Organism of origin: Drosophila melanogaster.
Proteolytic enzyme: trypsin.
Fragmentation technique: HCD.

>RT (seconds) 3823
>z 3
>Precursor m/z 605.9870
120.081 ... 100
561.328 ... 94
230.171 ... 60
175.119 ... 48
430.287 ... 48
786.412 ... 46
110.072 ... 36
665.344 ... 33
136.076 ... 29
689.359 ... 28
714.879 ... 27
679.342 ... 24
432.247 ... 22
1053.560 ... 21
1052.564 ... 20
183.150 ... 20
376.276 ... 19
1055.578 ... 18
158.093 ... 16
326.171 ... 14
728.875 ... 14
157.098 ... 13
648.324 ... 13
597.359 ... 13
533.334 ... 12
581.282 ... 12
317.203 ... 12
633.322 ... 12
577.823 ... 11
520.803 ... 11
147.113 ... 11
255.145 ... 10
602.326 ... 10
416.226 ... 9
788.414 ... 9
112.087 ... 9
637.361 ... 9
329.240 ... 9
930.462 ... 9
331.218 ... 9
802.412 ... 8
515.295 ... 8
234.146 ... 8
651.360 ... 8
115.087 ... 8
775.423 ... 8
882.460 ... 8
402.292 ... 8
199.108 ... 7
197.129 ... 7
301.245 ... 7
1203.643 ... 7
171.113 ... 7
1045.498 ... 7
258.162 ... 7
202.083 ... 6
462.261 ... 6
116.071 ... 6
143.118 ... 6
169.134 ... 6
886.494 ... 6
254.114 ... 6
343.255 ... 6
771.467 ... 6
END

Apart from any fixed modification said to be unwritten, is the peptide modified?
Yes. Modification(s): a TMT 6/10/11-plex tag on the N-terminus.

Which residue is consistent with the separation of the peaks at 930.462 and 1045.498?
With a residue mass of 115.027, aspartate (D) matches the gap of 115.036.

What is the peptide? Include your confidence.
(+229.16)-SLMPLDGSPSSVSGPR
Assignment confidence: secure, 99%
Next best: none

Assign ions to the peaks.
112.087 [imm R-NH3]; 158.093 [y1-NH3]; 175.119 [y1]; 230.171 [whole tag]; 255.145 [y2-NH3]; 317.203 [b1]; 326.171 [int(PLD)]; 402.292 [a2]; 416.226 [y4]; 430.287 [b2]; 515.295 [y5]; 533.334 [a3]; 561.328 [b3]; 602.326 [y6]; 689.359 [y7]; 771.467 [b5]; 786.412 [y8]; 886.494 [b6]; 930.462 [y10]; 1045.498 [y11]